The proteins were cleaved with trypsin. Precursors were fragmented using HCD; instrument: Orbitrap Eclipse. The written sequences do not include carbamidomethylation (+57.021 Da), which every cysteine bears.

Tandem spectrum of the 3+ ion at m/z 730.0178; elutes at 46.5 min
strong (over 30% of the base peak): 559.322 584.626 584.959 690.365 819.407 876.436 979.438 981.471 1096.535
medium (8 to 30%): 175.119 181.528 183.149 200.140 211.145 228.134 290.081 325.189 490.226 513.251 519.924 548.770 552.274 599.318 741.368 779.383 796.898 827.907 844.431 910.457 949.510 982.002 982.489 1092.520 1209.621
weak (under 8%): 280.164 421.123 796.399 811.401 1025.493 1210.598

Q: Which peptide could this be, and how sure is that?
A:
#1 LNEKNPDVDAICEMPSLSR [99%]

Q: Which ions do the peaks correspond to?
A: y1 at 175.12, a2 at 200.14, b2 at 228.13, y5++ at 280.16, internal CE at 290.08, internal CEM at 421.12, y8++ at 490.23, b9++ at 513.25, b10++ at 548.77, y5 at 559.32, b5 at 599.32, y6 at 690.37, b7 at 811.40, y7 at 819.41, b8 at 910.46, y8 at 979.44, b9 at 1025.49, y9 at 1092.52, b10 at 1096.54, b11 at 1209.62

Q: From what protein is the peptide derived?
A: DNA excision repair protein ERCC-6-like (ERCC6L, Q2NKX8), residues 345 to 363.